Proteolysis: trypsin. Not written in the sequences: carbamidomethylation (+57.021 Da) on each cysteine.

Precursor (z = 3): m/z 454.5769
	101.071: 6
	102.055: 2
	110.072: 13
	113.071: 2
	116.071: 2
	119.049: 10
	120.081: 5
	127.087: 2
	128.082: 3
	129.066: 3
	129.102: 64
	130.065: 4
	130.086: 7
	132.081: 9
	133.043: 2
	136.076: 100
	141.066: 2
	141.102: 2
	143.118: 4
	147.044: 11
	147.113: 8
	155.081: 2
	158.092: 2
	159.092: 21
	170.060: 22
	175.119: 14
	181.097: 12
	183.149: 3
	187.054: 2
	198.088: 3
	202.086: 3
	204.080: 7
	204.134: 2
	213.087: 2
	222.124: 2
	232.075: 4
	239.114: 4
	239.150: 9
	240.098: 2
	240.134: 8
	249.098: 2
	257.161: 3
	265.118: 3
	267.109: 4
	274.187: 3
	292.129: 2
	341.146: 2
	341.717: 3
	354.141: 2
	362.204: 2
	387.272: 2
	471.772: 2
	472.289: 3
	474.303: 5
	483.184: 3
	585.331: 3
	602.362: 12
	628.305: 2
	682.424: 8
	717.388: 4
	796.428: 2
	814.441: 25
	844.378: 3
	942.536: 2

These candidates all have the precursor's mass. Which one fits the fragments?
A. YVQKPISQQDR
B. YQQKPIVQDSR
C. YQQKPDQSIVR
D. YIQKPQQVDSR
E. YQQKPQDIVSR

The answer is C, YQQKPDQSIVR.

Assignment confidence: 99%
Interpreted peaks:
101.071,immonium Q
136.076,immonium Y
158.092,y1-NH3
175.119,y1
257.161,y2-NH3
274.187,y2
292.129,b2
341.146,PDQ internal
387.272,y3
471.772,y8^2
474.303,y4
585.331,y5-NH3
602.362,y5
628.305,b5-NH3
717.388,y6
796.428,y7-H2O
814.441,y7
942.536,y8